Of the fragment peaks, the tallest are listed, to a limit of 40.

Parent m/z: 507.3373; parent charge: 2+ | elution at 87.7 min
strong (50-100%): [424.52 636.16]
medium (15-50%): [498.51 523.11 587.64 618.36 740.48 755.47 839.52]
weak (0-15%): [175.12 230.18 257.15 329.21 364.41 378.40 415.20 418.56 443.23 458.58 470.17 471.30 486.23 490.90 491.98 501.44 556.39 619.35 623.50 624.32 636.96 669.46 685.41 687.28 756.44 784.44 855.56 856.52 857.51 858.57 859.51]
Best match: (+229.16)-VNLLAVR
Probability: 99%
Close rivals: n/a
Formula: C43[13C]4H85N12[15N]O11; Precursor mass error: +0.4 ppm; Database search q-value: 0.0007; Observed mass: 1012.660 Da
Peak labels: 740.48: b5; 839.52: b6; 498.51: prec-H2O++; 669.46: b4; 415.20: a2; 556.39: b3; 685.41: y6; 175.12: y1; 443.23: b2; 329.21: b1; 257.15: y2-NH3

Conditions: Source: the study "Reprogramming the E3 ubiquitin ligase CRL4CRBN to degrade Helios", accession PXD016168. The sample originates from Homo sapiens. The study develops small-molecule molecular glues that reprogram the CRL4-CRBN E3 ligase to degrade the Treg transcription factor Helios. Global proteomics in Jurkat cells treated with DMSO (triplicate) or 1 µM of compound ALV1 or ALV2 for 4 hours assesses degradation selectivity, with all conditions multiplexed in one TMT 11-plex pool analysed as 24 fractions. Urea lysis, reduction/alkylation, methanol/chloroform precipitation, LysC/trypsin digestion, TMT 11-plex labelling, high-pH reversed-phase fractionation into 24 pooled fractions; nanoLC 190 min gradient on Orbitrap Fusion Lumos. Experimental condition: run type: fraction series; strain: Jurkat; material: cells; health: T-cell acute lymphoblastic leukemia cell line; time: 4 hours; tmt channels: vehicle (DMSO) x3, ALV1 1 µM, ALV2 1 µM; fraction: 2. Cleavage enzyme: trypsin. The mass spectrometer used was Orbitrap Fusion Lumos, with CID as the fragmentation method. Fragment masses are of low resolution, good to about 0.5 m/z.